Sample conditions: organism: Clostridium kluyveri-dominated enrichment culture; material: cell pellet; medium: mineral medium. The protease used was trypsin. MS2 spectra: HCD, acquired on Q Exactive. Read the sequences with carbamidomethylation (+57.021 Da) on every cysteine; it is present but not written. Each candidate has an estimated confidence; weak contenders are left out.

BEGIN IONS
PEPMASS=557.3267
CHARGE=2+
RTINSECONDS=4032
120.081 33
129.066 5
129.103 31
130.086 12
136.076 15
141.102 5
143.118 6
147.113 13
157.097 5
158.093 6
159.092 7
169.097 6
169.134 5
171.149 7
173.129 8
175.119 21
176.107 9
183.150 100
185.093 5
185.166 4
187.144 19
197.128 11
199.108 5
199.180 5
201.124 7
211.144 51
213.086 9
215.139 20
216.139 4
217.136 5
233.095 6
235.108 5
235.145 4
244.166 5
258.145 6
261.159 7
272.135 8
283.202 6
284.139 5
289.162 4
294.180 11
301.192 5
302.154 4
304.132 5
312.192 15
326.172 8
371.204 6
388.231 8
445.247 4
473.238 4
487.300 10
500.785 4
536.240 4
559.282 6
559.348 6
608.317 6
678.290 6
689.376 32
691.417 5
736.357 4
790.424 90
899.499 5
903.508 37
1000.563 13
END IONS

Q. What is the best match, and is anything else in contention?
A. LPITMAVVNR
Match probability: 0.99

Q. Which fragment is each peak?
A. 158.093 is y1-17, 175.119 is y1, 183.150 is a2, 187.144 is IT-28 internal, 197.128 is IT-18 internal, 211.144 is b2, 215.139 is IT internal, 233.095 is TM internal, 272.135 is y2-17, 289.162 is y2, 294.180 is PIT-18 internal, 302.154 is MAV internal, 304.132 is TMA internal, 312.192 is PIT internal, 371.204 is y3-17, 388.231 is y3, 487.300 is y4, 500.785 is y9(2+), 689.376 is y6, 790.424 is y7, 903.508 is y8, 1000.563 is y9

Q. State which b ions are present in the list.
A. b2.

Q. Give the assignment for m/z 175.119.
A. Peak at m/z 175.119, assigned y1: the last residue (R), charge 1+.